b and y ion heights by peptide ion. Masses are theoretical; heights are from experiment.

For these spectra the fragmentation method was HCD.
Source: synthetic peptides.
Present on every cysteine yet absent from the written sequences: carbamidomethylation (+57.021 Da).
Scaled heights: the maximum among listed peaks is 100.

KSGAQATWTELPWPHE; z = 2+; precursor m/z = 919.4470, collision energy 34
148.060 <2> <y1>
216.134 <1> <b2>
285.119 <45> <y2>
344.193 <3> <b4>
382.172 <100> <y3>
472.251 <3> <b5>
530.757 <1> <b10++>
543.289 <6> <b6>
568.251 <3> <y4>
644.336 <5> <b7>
665.304 <19> <y5>
778.388 <4> <y6>
830.416 <4> <b8>
907.431 <1> <y7>
931.463 <2> <b9>
1008.479 <3> <y8>
1060.506 <8> <b10>
1173.590 <10> <b11>
1194.558 <2> <y9>
1295.605 <2> <y10>
1366.643 <1> <y11>
1456.722 <3> <b13>

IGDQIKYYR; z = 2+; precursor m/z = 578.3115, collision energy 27
171.113 <6> <b2>
175.119 <10> <y1>
286.140 <8> <b3>
338.182 <10> <y2>
414.198 <23> <b4>
435.745 <16> <y6++>
493.259 <33> <y7++>
501.246 <32> <y3>
521.769 <100> <y8++>
527.282 <10> <b5>
629.341 <52> <y4>
655.377 <2> <b6>
742.425 <25> <y5>
818.441 <3> <b7>
870.483 <6> <y6>
981.504 <3> <b8>
985.510 <6> <y7>
1042.532 <13> <y8>

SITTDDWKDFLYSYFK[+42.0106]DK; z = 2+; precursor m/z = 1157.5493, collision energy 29
147.113 <28> <y1>
201.123 <54> <b2>
262.140 <43> <y2>
302.171 <27> <b3>
403.219 <5> <b4>
432.245 <95> <y3>
579.314 <71> <y4>
633.273 <32> <b6>
742.377 <47> <y5>
748.377 <7> <y11++>
819.352 <20> <b7>
829.409 <100> <y6>
898.930 <20> <y13++>
956.444 <8> <y14++>
992.472 <89> <y7>
1006.967 <18> <y15++>
1057.491 <52> <y16++>
1062.474 <30> <b9>
1105.556 <40> <y8>
1209.542 <17> <b10>
1252.625 <47> <y9>
1322.626 <19> <b11>
1367.652 <71> <y10>
1485.690 <15> <b12>
1495.747 <35> <y11>
1681.826 <10> <y12>
1796.853 <7> <y13>

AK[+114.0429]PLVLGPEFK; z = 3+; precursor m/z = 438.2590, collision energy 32
147.113 <10> <y1>
260.642 <17> <y4++>
289.153 <4> <y5++>
294.181 <46> <y2>
314.182 <18> <b2>
345.695 <2> <y6++>
411.235 <2> <b3>
423.224 <7> <y3>
520.277 <42> <y4>
524.319 <45> <b4>
577.298 <100> <y5>
623.388 <51> <b5>
690.382 <59> <y6>
789.451 <8> <y7>
902.535 <2> <y8>

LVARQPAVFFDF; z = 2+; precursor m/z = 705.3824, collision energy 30
166.086 <49> <y1>
213.160 <2> <b2>
281.113 <63> <y2>
368.727 <3> <b7++>
418.261 <5> <b8++>
428.182 <15> <y3>
491.795 <9> <b9++>
568.357 <32> <b5>
575.250 <5> <y4>
736.446 <16> <b7>
835.515 <100> <b8>
842.408 <5> <y7>
982.583 <92> <b9>
1129.652 <39> <b10>
1244.679 <27> <b11>

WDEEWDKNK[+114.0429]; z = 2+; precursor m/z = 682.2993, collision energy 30
261.156 <36> <y1>
302.114 <53> <b2>
431.156 <26> <b3>
503.294 <50> <y3>
560.199 <19> <b4>
618.321 <80> <y4>
804.400 <100> <y5>
933.442 <55> <y6>
1062.485 <85> <y7>
1177.512 <79> <y8>

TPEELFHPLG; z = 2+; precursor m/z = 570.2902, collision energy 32
189.123 <8> <y2>
199.108 <40> <b2>
286.176 <99> <y3>
328.150 <12> <b3>
342.197 <2> <y6++>
423.235 <16> <y4>
427.706 <15> <b7++>
457.193 <11> <b4>
476.232 <5> <b8++>
519.766 <100> <y9++>
532.774 <5> <b9++>
570.277 <38> <b5>
683.388 <16> <y6>
717.345 <10> <b6>
812.430 <26> <y7>
854.404 <13> <b7>
941.473 <33> <y8>
1038.526 <6> <y9>

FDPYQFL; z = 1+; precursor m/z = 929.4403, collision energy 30
132.102 <54> <y1>
263.103 <37> <b2>
279.170 <27> <y2>
360.155 <59> <b3>
407.229 <42> <y3>
523.219 <41> <b4>
651.277 <93> <b5>
667.345 <100> <y5>
798.346 <51> <b6>

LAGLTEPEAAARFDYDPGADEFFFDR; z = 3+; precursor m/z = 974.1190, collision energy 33
175.119 <38> <y1>
185.128 <28> <b2>
242.150 <60> <b3>
290.146 <3> <y2>
355.234 <3> <b4>
437.214 <4> <y3>
456.282 <3> <b5>
584.283 <5> <y4>
585.324 <2> <b6>
600.770 <5> <y10++>
731.351 <13> <y5>
860.394 <28> <y6>
948.913 <1> <y15++>
975.421 <5> <y7>
984.432 <1> <y16++>
1019.950 <2> <y17++>
1046.458 <4> <y8>
1055.469 <7> <y18++>
1103.479 <5> <y9>
1119.990 <2> <y19++>
1168.516 <34> <y20++>
1169.037 <45> <b22++>
1200.532 <100> <y10>
1233.038 <5> <y21++>
1283.562 <13> <y22++>
1315.559 <2> <y11>
1368.614 <8> <y24++>
1404.133 <1> <y25++>
1478.622 <6> <y12>
1720.818 <1> <b16>
1740.718 <1> <y14>

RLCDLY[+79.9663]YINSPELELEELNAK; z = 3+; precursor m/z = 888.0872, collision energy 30
147.113 <8> <y1>
218.150 <12> <y2>
270.192 <4> <b2>
332.193 <25> <y3>
430.223 <5> <b3>
445.277 <18> <y4>
451.186 <19> <b6++>
532.717 <7> <b7++>
545.250 <25> <b4>
574.320 <25> <y5>
589.259 <6> <b8++>
642.838 <56> <y11++>
658.334 <31> <b5>
686.354 <13> <y12++>
689.797 <17> <b10++>
703.362 <38> <y6>
816.446 <51> <y7>
901.364 <91> <b6>
945.489 <56> <y8>
1058.573 <41> <y9>
1064.427 <100> <b7>
1177.511 <55> <b8>
1187.615 <16> <y10>
1284.668 <56> <y11>
1291.554 <35> <b9>
1371.700 <12> <y12>
1378.586 <20> <b10>
1485.743 <11> <y13>

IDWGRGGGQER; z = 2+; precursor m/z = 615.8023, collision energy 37
175.119 <19> <y1>
229.118 <3> <b2>
371.685 <2> <b7++>
408.707 <3> <y8++>
489.242 <1> <y4>
501.747 <100> <y9++>
546.263 <3> <y5>
559.260 <3> <y10++>
603.284 <18> <y6>
628.320 <1> <b5>
742.363 <4> <b7>
799.385 <15> <b8>
927.443 <2> <b9>
1056.486 <3> <b10>

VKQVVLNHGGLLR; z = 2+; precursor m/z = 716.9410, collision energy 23
175.119 <22> <y1>
228.171 <33> <b2>
288.203 <3> <y2>
356.229 <36> <b3>
455.298 <30> <b4>
458.309 <5> <y4>
489.796 <3> <y9++>
515.330 <23> <y5>
539.330 <6> <y10++>
554.366 <30> <b5>
603.359 <100> <y11++>
652.389 <26> <y6>
667.407 <53> <y12++>
766.432 <52> <y7>
781.493 <10> <b7>
879.516 <65> <y8>
918.552 <12> <b8>
975.573 <4> <b9>
978.584 <61> <y9>
1077.653 <44> <y10>
1145.679 <3> <b11>
1205.711 <27> <y11>
1258.763 <6> <b12>

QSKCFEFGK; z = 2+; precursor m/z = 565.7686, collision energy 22
147.113 <33> <y1>
204.134 <67> <y2>
351.203 <100> <y3>
458.223 <33> <y7++>
787.344 <67> <y6>
915.439 <33> <y7>

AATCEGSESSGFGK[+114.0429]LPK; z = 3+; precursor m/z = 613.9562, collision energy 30
143.081 <33> <b2>
147.113 <20> <y1>
244.129 <17> <b3>
244.166 <96> <y2>
328.708 <3> <y5++>
357.250 <25> <y3>
402.242 <20> <y6++>
404.160 <3> <b4>
430.753 <12> <y7++>
474.269 <13> <y8++>
517.785 <8> <y9++>
599.388 <18> <y4>
654.333 <9> <y12++>
656.409 <100> <y5>
677.256 <5> <b7>
718.854 <12> <y13++>
798.870 <21> <y14++>
803.477 <37> <y6>
806.299 <4> <b8>
849.394 <15> <y15++>
860.499 <59> <y7>
947.531 <30> <y8>
1034.563 <29> <y9>
1163.605 <7> <y10>
1307.659 <10> <y12>
1436.702 <4> <y13>